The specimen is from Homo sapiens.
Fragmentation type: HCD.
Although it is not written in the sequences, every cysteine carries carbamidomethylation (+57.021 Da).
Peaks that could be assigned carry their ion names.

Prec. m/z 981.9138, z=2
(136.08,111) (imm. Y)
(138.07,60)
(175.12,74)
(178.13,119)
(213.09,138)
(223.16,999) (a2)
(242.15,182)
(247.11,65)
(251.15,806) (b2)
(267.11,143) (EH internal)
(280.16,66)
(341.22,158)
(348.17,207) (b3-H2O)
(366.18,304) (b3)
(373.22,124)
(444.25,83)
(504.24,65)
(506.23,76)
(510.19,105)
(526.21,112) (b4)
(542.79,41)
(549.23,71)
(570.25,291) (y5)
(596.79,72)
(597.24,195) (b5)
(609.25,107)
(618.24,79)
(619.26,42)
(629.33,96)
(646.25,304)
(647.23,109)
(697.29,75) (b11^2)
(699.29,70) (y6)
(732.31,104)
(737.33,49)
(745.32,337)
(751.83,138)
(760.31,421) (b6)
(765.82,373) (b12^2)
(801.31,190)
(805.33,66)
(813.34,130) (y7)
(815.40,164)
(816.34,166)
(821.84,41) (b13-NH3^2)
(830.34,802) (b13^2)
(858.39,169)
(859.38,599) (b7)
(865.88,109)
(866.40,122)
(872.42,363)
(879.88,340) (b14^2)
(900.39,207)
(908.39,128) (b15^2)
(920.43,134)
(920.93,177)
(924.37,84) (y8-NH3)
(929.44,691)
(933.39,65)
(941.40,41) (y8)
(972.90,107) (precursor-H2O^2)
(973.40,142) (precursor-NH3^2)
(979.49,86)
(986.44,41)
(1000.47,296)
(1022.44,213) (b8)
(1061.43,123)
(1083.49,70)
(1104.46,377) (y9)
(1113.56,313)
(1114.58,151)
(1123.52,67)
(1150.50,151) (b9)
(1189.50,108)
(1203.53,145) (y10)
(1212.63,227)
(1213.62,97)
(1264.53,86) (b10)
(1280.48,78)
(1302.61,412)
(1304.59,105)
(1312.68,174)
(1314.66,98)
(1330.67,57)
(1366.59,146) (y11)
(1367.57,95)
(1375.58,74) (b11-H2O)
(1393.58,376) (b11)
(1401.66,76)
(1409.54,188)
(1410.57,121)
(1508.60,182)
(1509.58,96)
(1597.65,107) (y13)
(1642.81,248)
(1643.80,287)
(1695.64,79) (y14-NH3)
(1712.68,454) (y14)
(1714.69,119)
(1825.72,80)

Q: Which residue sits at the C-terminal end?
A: The residue is glutamate (E).

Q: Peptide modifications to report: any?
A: No, there is none to report.

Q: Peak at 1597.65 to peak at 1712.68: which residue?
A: Observed 115.03, residue mass 115.03, matched to aspartate (D).

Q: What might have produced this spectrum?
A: HIDCAYVYQNEHEVGE, probability 0.99

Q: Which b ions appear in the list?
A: b2, b3, b4, b5, b6, b7, b8, b9, b10, b11, b12, b13, b14 and b15.

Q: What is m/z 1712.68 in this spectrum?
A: The ion observed at m/z 1712.68 is y14. It represents the last 14 residues (DCAYVYQNEHEVGE), charge 1+.

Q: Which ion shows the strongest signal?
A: m/z 223.16 corresponds to a2, i.e. the first 2 residues (HI), charge 1+, minus CO.